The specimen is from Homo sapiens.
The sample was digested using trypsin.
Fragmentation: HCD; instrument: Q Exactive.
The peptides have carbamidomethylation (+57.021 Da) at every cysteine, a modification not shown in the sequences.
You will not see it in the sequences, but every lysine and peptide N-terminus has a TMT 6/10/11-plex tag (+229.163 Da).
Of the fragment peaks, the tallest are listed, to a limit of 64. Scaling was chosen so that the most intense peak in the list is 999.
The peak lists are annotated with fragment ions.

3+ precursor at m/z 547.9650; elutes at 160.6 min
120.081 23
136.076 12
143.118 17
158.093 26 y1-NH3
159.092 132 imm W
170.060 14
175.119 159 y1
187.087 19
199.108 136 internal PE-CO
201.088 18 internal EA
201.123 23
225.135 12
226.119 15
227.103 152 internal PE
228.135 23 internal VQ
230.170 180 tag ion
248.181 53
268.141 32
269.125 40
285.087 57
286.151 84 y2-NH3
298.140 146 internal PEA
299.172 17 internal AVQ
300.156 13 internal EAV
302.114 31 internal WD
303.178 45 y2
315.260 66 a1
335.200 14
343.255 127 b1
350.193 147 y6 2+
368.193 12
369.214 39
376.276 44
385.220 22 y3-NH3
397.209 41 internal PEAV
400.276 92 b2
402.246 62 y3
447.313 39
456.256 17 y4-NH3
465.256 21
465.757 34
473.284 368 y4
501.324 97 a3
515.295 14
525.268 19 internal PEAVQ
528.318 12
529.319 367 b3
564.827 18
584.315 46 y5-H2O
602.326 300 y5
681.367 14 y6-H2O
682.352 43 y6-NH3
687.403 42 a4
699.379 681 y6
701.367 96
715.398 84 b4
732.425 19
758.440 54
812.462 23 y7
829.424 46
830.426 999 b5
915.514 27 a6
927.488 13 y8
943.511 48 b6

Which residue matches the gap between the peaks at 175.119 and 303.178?
Gap 128.059: glutamine (Q), residue mass 128.059.

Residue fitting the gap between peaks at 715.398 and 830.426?
It works out to 115.028, which fits aspartate (D) (residue mass 115.027).

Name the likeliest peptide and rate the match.
LGEWDLPEAVQR [0.99]

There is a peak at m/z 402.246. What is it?
The signal at m/z 402.246 is annotated y3: the last 3 residues (VQR), charge 1+.

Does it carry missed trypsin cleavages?
No missed cleavages.

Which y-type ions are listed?
y1, y2, y3, y4, y5, y6, y7 and y8.

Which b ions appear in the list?
b1, b2, b3, b4, b5 and b6.